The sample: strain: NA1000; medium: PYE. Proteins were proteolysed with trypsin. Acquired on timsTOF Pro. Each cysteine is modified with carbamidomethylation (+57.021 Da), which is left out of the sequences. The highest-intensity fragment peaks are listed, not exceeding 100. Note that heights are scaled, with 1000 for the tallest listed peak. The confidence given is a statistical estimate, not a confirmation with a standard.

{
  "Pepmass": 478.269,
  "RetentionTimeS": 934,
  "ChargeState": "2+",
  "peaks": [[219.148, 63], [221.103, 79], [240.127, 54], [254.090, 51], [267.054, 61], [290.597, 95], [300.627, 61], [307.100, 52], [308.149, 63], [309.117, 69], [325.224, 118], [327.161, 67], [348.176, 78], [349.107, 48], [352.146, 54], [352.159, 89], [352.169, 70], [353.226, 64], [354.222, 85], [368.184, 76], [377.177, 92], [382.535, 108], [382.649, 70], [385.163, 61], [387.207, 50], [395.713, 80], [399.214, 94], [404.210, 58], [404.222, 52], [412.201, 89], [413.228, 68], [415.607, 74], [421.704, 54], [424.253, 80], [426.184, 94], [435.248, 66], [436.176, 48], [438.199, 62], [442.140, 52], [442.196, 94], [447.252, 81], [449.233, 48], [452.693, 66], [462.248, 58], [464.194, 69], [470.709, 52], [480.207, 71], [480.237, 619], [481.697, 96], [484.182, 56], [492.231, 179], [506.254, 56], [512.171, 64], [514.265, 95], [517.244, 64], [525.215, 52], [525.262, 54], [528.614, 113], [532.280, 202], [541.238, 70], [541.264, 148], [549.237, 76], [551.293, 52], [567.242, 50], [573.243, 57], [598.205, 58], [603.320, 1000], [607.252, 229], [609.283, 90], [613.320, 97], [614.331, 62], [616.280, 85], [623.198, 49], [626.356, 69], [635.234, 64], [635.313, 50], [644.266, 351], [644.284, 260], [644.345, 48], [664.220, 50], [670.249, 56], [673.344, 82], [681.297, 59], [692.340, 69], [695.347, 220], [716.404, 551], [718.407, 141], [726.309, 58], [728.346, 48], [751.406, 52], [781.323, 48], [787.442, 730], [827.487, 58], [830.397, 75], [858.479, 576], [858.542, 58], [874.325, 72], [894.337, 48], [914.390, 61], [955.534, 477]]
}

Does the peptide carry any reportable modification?
No, none to report.

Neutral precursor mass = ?
The value is 954.523 Da, the product of (m/z − 1.00728) and 2.

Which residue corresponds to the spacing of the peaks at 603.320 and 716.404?
Between the peaks lies a gap of 113.084, matching leucine or isoleucine (L/I), for which the residue mass is 113.084.

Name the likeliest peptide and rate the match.
* PAALAQQTR [confident, 99%]

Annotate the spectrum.
404.222: y3
424.253: b5
532.280: y4
603.320: y5
716.404: y6
787.442: y7
858.479: y8
955.534: parent